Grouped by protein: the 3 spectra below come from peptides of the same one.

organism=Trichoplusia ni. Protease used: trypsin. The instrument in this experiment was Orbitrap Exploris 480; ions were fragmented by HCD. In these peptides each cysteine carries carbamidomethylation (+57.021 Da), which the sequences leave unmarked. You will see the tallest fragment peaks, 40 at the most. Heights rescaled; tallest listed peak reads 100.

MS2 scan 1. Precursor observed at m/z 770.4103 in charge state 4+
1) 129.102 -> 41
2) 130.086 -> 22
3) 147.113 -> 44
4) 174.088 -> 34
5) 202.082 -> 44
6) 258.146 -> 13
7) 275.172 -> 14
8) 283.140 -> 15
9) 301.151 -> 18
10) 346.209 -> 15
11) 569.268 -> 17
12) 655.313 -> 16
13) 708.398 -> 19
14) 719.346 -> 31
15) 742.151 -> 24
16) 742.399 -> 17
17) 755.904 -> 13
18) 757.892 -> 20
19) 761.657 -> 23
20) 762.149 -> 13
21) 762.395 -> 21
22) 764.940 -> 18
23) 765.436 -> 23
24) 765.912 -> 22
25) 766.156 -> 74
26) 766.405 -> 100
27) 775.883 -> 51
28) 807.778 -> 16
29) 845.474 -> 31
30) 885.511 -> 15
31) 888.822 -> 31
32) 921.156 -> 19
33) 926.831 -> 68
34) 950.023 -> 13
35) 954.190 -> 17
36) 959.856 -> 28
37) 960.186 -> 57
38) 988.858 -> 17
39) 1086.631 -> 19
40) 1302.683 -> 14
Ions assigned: 147.113 y1 +K; 275.172 y2 +Q; 346.209 y3 +A; 1086.631 y9; 708.398 y12 2+ +SEI; 764.940 y13 2+ +L; 885.511 y15 2+ +QL; 950.023 y16 2+ +E; 807.778 y20 3+; 845.474 y21 3+ +I; 926.831 y23 3+ +DE; 959.856 y24 3+ +V; 988.858 y25 3+ +S; 202.082 b2 +NS; 301.151 b3 +V; 655.313 b11 2+; 719.346 b12 2+ +Q; 775.883 b13 2+ +L; 129.102 y1-H2O; 130.086 y1-NH3; 258.146 y2-NH3; 283.140 b3-H2O; 174.088 a2; 765.912 precursor-H2O 4+; 766.156 precursor-NH3 4+; 765.436 y13 2+ M+1; 766.405 precursor-NH3 4+ M+1; 960.186 y24 3+ M+1
Proposed sequence: NSVDEIQRHTEQLLSEIQTLRELAQK [high, 99%]

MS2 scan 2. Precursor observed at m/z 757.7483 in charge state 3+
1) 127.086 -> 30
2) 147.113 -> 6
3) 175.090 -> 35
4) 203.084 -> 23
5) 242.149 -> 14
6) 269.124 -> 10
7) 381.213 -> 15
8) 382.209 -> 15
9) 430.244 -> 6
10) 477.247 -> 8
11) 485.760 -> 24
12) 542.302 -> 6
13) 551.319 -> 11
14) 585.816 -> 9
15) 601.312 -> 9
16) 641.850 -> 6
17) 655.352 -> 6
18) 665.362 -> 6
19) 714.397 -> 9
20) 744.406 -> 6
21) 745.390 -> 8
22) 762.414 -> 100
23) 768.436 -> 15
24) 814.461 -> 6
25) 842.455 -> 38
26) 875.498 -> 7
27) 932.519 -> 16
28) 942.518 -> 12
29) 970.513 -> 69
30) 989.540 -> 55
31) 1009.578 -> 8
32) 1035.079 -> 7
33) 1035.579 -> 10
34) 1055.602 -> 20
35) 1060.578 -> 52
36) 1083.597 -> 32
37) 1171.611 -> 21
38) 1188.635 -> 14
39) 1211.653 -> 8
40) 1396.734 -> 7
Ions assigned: 147.113 y1 +K; 381.213 y3 +SF; 551.319 y5 +GL; 665.362 y6 +N; 762.414 y7 +P; 875.498 y8 +L; 932.519 y9 +G; 989.540 y10 +G; 1060.578 y11 +A; 1188.635 y12 +Q; 1035.079 y19 2+; 203.084 b2 +AM; 601.312 b5 +LER; 714.397 b6 +L; 842.455 b7 +Q; 970.513 b8 +Q; 485.760 b8 2+; 1083.597 b9 +I; 542.302 b9 2+; 1211.653 b10 +Q; 641.850 b11 2+ +A; 1396.734 b13 +GG; 744.406 y7-H2O; 745.390 y7-NH3; 1171.611 y12-NH3; 585.816 y12-H2O 2+; 477.247 b8-NH3 2+; 175.090 a2; 814.461 a7; 942.518 a8; 1055.602 a9; 242.149 int(LQ); 269.124 int(PNG); 382.209 int(GLPN); 1035.579 y19 2+ M+1
Proposed sequence: AMLERLQQIQAGGLPNGLSFK [high, 99%]

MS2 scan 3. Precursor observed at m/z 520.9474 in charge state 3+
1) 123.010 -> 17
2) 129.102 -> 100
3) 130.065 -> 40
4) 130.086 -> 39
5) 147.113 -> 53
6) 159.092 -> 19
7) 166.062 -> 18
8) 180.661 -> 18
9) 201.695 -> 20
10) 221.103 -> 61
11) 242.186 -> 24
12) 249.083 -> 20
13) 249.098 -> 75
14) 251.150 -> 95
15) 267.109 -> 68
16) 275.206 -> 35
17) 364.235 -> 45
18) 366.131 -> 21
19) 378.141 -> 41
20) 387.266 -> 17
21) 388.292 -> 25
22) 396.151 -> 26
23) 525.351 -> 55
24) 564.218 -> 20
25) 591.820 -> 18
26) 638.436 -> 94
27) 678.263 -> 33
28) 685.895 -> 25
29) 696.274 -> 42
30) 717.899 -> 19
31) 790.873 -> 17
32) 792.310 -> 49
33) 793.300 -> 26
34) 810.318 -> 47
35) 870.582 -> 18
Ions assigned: 147.113 y1 +K; 275.206 y2 +K; 388.292 y3 +L; 525.351 y4 +H; 638.436 y5 +L; 267.109 b2 +EH; 396.151 b3 +E; 696.274 b5 +WN; 810.318 b6 +N; 129.102 y1-H2O; 130.086 y1-NH3; 249.098 b2-H2O; 378.141 b3-H2O; 564.218 b4-H2O; 678.263 b5-H2O; 792.310 b6-H2O; 242.186 int(LK); 251.150 int(LH); 364.235 int(ILH); 159.092 imm W
Proposed sequence: EHEWNNILHLKK [high, 99%]

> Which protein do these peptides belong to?
Uncharacterized protein LOC113501910 isoform X1 (LOC113501910, A0A7E5WED3).

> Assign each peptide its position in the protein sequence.
NSVDEIQRHTEQLLSEIQTLRELAQK (253-278), EHEWNNILHLKK (280-291), AMLERLQQIQAGGLPNGLSFK (491-511).

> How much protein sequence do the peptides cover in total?
Of 766 residues, they cover 59 (8%).